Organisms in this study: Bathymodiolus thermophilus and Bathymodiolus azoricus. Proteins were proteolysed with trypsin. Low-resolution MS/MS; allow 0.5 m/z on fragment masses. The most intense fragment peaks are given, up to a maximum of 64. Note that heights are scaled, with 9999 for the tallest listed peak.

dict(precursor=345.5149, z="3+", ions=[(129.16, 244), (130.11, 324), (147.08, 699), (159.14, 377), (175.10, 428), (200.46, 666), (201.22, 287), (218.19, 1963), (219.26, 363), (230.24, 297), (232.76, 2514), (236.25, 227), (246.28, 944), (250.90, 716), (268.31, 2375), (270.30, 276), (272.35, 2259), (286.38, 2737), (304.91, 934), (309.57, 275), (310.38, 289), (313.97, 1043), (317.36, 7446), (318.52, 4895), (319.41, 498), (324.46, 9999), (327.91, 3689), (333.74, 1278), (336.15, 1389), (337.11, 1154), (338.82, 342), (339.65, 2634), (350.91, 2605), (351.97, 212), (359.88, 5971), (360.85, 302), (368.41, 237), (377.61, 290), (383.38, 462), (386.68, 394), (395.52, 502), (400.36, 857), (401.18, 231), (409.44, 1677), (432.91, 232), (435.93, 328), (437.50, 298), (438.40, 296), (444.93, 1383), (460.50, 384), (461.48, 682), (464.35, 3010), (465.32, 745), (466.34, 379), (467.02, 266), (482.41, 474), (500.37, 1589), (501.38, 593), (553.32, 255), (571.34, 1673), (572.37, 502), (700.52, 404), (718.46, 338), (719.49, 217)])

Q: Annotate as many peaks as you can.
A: 218.19 [y2]; 317.36 [y3]; 464.35 [y4]; 232.76 [y4^2+]; 268.31 [y5^2+]; 383.38 [y7^2+]; 461.48 [y8^2+]; 270.30 [b2]; 500.37 [b4]; 571.34 [b5]; 286.38 [b5^2+]; 718.46 [b6]; 359.88 [b6^2+]; 409.44 [b7^2+]; 444.93 [b8^2+]; 129.16 [y1-H2O]; 553.32 [b5-H2O]; 350.91 [b6-H2O^2+]; 400.36 [b7-H2O^2+]; 339.65 [precursor-H2O^3+]; 465.32 [y4 13C]; 501.38 [b4 13C]; 572.37 [b5 13C]

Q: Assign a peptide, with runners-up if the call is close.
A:
* LRDDAM(+15.99)VAK, almost certain, 99%

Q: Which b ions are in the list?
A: b2, b4, b5, b6, b7 and b8.

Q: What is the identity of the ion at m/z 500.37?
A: The identity of the m/z 500.37 peak is b4: the first 4 residues (LRDD), charge 1+.